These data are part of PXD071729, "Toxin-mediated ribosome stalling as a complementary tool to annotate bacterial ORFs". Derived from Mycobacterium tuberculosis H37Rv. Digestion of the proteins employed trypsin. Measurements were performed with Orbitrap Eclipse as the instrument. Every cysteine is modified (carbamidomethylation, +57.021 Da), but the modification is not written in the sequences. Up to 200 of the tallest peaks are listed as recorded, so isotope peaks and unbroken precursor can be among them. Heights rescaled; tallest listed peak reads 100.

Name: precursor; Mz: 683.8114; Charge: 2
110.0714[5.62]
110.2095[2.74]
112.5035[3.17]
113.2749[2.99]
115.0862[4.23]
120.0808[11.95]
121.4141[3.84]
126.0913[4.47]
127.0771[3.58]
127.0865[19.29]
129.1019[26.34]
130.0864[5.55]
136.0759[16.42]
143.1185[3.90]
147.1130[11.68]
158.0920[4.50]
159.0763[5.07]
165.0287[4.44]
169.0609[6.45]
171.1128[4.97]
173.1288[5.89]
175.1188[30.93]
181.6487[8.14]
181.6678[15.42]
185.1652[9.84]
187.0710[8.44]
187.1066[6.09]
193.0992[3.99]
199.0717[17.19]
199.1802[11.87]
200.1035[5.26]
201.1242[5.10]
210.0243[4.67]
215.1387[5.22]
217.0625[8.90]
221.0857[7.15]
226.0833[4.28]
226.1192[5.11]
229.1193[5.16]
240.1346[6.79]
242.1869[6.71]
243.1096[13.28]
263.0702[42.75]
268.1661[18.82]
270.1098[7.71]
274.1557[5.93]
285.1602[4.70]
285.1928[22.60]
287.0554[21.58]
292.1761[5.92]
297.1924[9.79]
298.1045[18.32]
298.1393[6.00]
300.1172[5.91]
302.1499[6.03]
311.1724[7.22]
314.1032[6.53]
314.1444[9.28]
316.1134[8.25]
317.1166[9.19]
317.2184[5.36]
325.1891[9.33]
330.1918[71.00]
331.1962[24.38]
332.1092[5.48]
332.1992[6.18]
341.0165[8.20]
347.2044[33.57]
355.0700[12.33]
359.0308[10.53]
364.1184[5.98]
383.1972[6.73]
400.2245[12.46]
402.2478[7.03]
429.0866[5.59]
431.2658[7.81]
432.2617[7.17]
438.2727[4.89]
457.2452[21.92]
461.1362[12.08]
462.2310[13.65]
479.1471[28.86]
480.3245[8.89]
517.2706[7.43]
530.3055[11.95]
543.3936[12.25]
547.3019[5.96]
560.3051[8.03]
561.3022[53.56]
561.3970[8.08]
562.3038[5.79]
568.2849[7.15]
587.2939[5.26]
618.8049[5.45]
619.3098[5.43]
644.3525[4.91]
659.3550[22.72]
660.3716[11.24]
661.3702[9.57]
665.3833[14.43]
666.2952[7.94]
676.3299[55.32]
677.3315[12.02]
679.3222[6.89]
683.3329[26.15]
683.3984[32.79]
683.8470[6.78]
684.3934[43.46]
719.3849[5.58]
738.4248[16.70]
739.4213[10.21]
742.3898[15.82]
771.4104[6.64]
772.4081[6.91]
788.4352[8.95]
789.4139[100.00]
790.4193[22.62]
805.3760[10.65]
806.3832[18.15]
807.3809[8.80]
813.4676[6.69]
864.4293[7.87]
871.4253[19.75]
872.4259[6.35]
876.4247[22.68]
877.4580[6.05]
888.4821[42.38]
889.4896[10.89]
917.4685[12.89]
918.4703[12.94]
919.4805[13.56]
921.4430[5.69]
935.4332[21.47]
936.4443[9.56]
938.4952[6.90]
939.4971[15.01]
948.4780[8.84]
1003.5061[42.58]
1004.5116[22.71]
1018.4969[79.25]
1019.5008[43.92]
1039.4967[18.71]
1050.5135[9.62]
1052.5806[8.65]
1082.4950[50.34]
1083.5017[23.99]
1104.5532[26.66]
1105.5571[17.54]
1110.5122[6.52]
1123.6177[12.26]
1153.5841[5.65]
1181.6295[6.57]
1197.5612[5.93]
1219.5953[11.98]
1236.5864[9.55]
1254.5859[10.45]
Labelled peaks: 175.12 y(1) +R, 347.20 y(3) +TA, 462.23 y(4) +D, 561.30 y(5) +V, 676.33 y(6) +D, 789.41 y(7) +L, 888.48 y(8) +V, 1003.51 y(9) +D, 1104.55 y(10) +T, 1219.60 y(11) +D, 263.07 b(2) +M(ox)D, 364.12 b(3) +T, 479.15 b(4) +D, 158.09 y(1)-NH3, 771.41 y(7)-H2O, 199.07 b(2)-CH4SO, 300.12 b(3)-CH4SO, 461.14 b(4)-H2O, 332.11 internal-DTD, 562.30 y(5) isotope, 677.33 y(6) isotope, 790.42 y(7) isotope, 889.49 y(8) isotope, 1004.51 y(9) isotope, 1105.56 y(10) isotope
Top candidate: M(ox)DTDVLDVDTAR
Estimated probability: 99%
Also possible: none
Modified residues: oxidation on M1
Bonds covered: 10 of 11
Source protein: UPF0047 protein Rv2556c (Rv2556c, P9WFP9)
Protein positions: 1-12
Protein's organism: Mycobacterium tuberculosis
Probably mixed in: IGSAYAEEFPQR (2+), giving 171.11 b(2), 547.30 y(4), 876.42 y(7), 1197.56 y(10), 1254.59 y(11)